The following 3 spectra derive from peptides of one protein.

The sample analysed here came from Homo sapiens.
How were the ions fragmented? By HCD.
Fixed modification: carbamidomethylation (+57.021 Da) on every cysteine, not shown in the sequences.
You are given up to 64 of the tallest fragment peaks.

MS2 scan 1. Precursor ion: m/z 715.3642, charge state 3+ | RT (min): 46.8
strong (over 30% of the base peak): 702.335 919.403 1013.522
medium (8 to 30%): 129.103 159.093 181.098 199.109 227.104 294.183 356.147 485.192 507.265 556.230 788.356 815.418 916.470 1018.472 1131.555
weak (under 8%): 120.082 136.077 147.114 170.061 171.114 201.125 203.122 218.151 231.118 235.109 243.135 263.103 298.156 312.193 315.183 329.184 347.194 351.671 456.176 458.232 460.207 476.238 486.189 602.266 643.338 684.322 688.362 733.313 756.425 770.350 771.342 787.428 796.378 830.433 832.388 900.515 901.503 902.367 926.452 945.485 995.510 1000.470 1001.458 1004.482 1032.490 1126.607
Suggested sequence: WKDGDSVMVLPTIPEEEAK - near certain, 99%
Fragment ions:
147.11,y1+
218.15,y2+
347.19,y3+
476.24,y4+
702.34,y6+
351.67,y6++
815.42,y7+
916.47,y8+
1013.52,y9+
507.27,y9++
1126.61,y10+
315.18,b2+
602.27,b5+
788.36,b7+
919.40,b8+
460.21,b8++
1018.47,b9+
1131.56,b10+
129.10,y1-H2O+
201.13,y2-NH3+
329.18,y3-H2O+
458.23,y4-H2O+
684.32,y6-H2O+
995.51,y9-H2O+
298.16,b2-NH3+
770.35,b7-H2O+
771.34,b7-NH3+
1000.47,b9-H2O+
171.11,int(PT-CO)
181.10,int(PT-H2O)
199.11,int(PT)
203.12,int(VM-CO)
227.10,int(PE)
231.12,int(VM)
294.18,int(LPT-H2O)
312.19,int(LPT)
356.15,int(PEE)
485.19,int(PEEE)
556.23,int(PEEEA)
159.09,immonium W

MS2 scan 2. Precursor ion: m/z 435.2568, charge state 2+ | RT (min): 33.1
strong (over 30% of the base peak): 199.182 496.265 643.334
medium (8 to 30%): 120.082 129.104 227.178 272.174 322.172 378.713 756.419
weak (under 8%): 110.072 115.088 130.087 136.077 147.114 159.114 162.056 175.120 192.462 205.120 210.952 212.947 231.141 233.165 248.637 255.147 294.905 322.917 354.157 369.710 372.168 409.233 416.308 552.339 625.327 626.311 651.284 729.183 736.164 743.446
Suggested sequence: ILFSHPR - near certain, 99%
Fragment ions:
175.12,y1+
272.17,y2+
409.23,y3+
496.27,y4+
248.64,y4++
643.33,y5+
322.17,y5++
756.42,y6+
378.71,y6++
227.18,b2+
255.15,y2-NH3+
625.33,y5-H2O+
626.31,y5-NH3+
369.71,y6-H2O++
199.18,a2+
354.16,int(FSH-H2O)
372.17,int(FSH)
110.07,immonium H
120.08,immonium F

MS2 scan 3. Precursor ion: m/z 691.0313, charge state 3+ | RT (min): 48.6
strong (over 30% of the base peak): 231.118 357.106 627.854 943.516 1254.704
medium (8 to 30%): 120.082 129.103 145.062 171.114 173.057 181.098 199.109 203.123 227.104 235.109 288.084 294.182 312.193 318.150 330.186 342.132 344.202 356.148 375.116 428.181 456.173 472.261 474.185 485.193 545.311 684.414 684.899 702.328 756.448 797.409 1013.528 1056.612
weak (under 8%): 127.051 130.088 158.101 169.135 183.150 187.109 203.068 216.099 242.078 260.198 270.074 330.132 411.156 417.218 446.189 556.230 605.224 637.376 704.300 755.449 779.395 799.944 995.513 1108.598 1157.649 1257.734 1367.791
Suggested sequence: DGDSVMVLPTIPEEEAKKL - near certain, 99%
Fragment ions:
260.20,y2+
943.52,y8+
472.26,y8++
1157.65,y10+
1254.70,y11+
627.85,y11++
1367.79,y12+
173.06,b2+
288.08,b3+
375.12,b4+
474.19,b5+
605.22,b6+
704.30,b7+
270.07,b3-H2O+
357.11,b4-H2O+
456.17,b5-H2O+
145.06,a2+
446.19,a5+
171.11,int(PT-CO)
181.10,int(PT-H2O)
187.11,int(SV)
199.11,int(PT)
203.07,int(DS)
203.12,int(VM-CO)
227.10,int(PE)
231.12,int(VM)
294.18,int(LPT-H2O)
312.19,int(LPT)
318.15,int(SVM)
330.13,int(EEA)
330.19,int(VMV)
344.20,int(MVL)
356.15,int(PEE)
417.22,int(SVMV)
485.19,int(PEEE)
556.23,int(PEEEA)

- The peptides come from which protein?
  Peroxiredoxin-6 (PRDX6, P30041).

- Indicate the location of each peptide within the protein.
  ILFSHPR (35-41), WKDGDSVMVLPTIPEEEAK (181-199), DGDSVMVLPTIPEEEAKKL (183-201).

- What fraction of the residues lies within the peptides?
  The peptides include 28 of the 224 residues of the protein (12%).